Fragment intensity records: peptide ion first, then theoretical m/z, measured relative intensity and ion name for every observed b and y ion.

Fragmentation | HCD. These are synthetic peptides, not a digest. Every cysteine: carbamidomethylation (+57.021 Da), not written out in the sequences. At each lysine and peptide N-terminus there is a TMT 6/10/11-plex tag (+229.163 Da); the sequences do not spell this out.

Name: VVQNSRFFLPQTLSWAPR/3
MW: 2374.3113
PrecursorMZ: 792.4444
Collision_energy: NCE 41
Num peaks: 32
175.119 46 y1
272.172 60 y2
329.239 82 b1
343.209 23 y3
428.307 62 b2
457.274 39 b6 2+
528.285 8 y9 2+
529.288 16 y4
530.809 11 b7 2+
556.366 43 b3
604.343 41 b8 2+
616.320 26 y5
660.885 78 b9 2+
670.409 29 b4
709.411 8 b10 2+
729.404 26 y6
757.441 15 b5
773.441 46 b11 2+
823.964 30 b12 2+
830.452 31 y7
880.506 21 b13 2+
924.022 18 b14 2+
958.510 16 y8
1024.047 16 y17 2+
1052.581 3 b16 2+
1055.563 100 y9
1101.107 9 b17 2+
1168.647 17 y10
1207.678 5 b8
1315.716 16 y11
1320.763 7 b9
1462.784 14 y12

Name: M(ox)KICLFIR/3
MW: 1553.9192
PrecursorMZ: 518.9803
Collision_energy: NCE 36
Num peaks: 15
175.119 100 y1
288.203 4 y2
367.735 5 b2 2+
377.206 2 b1
424.277 9 b3 2+
435.271 7 y3
504.293 22 b4 2+
548.355 6 y4
560.835 25 b5 2+
589.868 47 y7 2+
634.369 26 b6 2+
690.911 7 b7 2+
708.386 13 y5
821.470 13 y6
1007.578 2 b4

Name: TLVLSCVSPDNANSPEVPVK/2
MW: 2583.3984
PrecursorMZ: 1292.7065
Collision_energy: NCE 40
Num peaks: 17
331.218 32 b1
376.276 53 y1
444.302 55 b2
475.344 5 y2
543.370 63 b3
572.397 100 y3
656.454 36 b4
671.465 17 y4
743.486 19 b5
897.561 14 y6
903.517 18 b6
984.593 4 y7
1002.586 11 b7
1089.618 16 b8
1098.636 2 y8
1301.697 2 b10
1495.795 2 y12

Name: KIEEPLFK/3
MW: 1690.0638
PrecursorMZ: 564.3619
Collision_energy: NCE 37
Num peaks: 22
294.218 27 b1 2+
350.760 18 b2 2+
367.244 10 y4 2+
376.276 40 y1
415.281 84 b3 2+
479.802 98 b4 2+
523.344 72 y2
528.329 51 b5 2+
584.871 39 b6 2+
587.428 16 b1
636.428 26 y3
658.405 13 b7 2+
700.512 6 b2
733.481 100 y4
829.555 15 b3
862.524 17 y5
958.597 25 b4
991.566 14 y6
1055.650 4 b5
1104.650 11 y7
1168.734 7 b6
1315.803 4 b7